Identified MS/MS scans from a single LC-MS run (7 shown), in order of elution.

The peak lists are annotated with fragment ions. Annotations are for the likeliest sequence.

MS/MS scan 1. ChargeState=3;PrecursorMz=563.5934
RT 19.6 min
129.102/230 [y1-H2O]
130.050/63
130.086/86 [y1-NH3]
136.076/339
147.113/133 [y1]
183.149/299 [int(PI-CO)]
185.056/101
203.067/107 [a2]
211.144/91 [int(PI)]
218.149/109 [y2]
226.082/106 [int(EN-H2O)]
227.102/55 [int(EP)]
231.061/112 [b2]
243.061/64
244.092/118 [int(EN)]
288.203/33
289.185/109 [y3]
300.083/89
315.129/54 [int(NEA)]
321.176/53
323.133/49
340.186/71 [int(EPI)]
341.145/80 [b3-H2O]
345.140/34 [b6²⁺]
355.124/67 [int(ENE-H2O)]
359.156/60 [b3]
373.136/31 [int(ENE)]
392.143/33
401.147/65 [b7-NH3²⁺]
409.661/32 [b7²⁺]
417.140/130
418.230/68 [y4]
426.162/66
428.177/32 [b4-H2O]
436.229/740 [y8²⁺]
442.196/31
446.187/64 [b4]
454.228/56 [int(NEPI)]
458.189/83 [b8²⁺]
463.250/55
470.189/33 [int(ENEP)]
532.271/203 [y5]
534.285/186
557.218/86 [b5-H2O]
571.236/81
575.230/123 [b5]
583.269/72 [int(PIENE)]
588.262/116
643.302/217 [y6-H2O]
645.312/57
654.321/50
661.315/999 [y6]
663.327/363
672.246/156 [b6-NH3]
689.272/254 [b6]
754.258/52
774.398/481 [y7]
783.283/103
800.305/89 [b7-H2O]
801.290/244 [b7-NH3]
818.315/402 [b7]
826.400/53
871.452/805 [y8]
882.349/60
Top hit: DDKSENEPIENEAAK (confidence 0.99)
Chemical formula: C68H109N19O31 | Error: +2.8 ppm | Explained intensity: 77% | Observed mass: 1687.758 Da | Stretches of unproven order: none

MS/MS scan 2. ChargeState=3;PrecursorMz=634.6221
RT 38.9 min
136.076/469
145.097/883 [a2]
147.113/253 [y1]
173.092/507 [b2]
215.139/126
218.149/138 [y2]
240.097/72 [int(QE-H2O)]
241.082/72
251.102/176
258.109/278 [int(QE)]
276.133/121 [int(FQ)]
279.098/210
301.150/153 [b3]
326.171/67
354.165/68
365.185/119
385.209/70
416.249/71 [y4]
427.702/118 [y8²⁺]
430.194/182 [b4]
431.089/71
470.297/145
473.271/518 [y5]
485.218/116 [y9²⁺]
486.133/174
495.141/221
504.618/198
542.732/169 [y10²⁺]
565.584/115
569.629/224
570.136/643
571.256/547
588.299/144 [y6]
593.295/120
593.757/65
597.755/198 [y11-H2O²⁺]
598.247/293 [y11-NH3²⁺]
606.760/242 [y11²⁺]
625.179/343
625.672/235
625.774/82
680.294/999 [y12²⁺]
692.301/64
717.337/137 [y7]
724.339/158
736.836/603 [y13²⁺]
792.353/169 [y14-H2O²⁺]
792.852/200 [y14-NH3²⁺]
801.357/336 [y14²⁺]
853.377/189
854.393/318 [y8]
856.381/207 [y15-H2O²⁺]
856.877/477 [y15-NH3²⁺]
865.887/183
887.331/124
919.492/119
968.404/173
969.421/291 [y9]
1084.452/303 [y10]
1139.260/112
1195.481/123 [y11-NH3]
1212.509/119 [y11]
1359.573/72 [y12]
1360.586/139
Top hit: TAQEIFQDN[+0.9840]HEDGPTAK (confidence 0.99)
Chemical formula: C80H120N22O32 | Error: +0.3 ppm | Explained intensity: 60% | Observed mass: 1900.844 Da | Stretches of unproven order: T1-A2, P14-T15

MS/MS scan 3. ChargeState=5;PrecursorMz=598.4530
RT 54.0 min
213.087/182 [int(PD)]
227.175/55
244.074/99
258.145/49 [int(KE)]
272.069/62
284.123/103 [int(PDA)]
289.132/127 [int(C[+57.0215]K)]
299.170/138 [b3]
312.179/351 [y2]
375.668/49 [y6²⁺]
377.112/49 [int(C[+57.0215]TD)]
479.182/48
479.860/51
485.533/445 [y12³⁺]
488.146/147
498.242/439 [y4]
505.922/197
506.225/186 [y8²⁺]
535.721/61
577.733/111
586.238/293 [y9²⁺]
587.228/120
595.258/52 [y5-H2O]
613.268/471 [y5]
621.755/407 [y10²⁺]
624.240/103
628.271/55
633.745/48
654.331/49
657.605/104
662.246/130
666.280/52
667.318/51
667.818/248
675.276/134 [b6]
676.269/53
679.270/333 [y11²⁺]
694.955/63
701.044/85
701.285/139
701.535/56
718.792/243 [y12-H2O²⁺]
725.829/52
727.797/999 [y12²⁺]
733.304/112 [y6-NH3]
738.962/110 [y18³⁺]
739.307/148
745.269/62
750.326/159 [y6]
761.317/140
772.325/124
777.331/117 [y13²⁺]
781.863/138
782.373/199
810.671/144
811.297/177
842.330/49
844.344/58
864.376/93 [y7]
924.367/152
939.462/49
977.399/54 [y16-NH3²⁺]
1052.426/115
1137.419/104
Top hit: GIQC[+57.0215]TDVDEC[+57.0215]KEVPDAC[+57.0215]FNHN[+0.9840]GEHR (confidence 0.99)
Chemical formula: C120H182N38O46S3 | Error: +1.8 ppm | Explained intensity: 59% | Observed mass: 2987.229 Da | Stretches of unproven order: G1-Q3, C4-D6, D8-E12, G22-E23, H24-R25

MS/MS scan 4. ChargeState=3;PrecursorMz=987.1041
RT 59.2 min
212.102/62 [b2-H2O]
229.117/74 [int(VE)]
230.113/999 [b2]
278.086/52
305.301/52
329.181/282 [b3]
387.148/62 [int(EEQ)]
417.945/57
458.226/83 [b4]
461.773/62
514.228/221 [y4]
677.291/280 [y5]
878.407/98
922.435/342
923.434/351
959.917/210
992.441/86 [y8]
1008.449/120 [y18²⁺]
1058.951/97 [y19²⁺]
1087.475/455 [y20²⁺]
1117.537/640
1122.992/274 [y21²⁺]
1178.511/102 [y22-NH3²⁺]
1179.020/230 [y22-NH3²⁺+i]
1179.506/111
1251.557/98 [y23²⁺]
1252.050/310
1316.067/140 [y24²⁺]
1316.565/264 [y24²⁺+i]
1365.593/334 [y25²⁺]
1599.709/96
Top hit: TQVEEQAGTVASC[+57.0215]PLGHSDDTVYHDDK (confidence 0.90)
Chemical formula: C122H187N35O49S | Error: -1.1 ppm | Explained intensity: 64% | Observed mass: 2958.290 Da | Stretches of unproven order: T1-Q2, E5-Q6, V10-D19, D20-V22, H24-K27

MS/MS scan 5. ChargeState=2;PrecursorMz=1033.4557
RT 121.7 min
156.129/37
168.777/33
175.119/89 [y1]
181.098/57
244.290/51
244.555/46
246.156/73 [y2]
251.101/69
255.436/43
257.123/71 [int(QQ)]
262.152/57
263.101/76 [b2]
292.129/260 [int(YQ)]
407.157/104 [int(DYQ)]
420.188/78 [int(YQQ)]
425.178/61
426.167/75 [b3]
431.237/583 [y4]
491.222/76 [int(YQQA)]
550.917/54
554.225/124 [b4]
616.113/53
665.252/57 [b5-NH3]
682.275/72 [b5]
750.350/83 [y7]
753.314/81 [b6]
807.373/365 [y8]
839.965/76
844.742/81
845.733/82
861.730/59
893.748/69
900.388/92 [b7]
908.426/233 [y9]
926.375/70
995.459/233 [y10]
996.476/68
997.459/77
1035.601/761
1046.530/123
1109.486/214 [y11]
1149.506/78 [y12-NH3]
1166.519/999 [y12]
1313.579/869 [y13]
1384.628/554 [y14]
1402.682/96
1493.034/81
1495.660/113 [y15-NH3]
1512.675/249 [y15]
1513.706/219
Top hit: FDYQQAFGNSTGGFDGQAR (confidence 0.99)
Chemical formula: C90H124N26O31 | Error: +2.1 ppm | Explained intensity: 71% | Observed mass: 2064.897 Da | Stretches of unproven order: F1-D2, G13-D15, G16-Q17

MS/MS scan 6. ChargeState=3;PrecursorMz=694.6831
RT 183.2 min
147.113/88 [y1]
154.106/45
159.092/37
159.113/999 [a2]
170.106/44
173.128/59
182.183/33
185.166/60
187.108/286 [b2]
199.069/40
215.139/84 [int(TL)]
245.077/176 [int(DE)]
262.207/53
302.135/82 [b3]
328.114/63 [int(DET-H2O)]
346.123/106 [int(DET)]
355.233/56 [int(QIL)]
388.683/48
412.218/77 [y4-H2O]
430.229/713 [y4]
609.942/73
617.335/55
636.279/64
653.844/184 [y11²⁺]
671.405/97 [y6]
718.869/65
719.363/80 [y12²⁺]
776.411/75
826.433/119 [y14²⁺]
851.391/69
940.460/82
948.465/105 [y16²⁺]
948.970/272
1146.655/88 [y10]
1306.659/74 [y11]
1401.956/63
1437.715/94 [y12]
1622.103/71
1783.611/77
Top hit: SVDETLMC[+57.0215]SFQILKPADK (confidence 0.99)
Chemical formula: C90H148N22O30S2 | Error: +4.9 ppm | Explained intensity: 72% | Observed mass: 2081.027 Da | Stretches of unproven order: S1-V2, T5-L6, S9-I12, L13-K14, P15-D17

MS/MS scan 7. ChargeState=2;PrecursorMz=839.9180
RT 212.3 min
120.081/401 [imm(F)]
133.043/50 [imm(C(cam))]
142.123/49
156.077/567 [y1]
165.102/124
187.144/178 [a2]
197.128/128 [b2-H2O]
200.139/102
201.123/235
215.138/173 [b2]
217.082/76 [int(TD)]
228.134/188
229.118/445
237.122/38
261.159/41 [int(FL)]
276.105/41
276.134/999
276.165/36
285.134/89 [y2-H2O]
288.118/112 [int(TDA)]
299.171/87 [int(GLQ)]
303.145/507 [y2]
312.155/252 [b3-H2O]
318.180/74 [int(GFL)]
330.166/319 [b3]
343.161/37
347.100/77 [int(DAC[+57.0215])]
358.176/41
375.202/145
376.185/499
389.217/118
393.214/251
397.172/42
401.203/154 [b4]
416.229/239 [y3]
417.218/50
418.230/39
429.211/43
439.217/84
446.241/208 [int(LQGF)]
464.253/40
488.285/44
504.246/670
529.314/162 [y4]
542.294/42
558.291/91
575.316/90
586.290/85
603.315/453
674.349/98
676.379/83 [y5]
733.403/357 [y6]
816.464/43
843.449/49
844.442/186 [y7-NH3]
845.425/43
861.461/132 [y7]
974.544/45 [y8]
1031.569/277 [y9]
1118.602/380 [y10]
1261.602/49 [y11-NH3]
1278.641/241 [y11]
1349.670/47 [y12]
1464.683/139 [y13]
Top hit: LTDAC[+57.0215]SGLQGFLIFH (confidence 0.99)
Chemical formula: C76H115N19O22S | Error: +1.8 ppm | Explained intensity: 52% | Observed mass: 1677.821 Da | Stretches of unproven order: L1-T2

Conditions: This sample is of Homo sapiens origin. Sample conditions: material: peripheral blood mononuclear cell nuclear extract; treatment: none (nuclear proteome); extract: nuclear extract, FASP digest; method: label-free, SAX fractionation; fraction: SAX pH 4. Fragmentation used: HCD.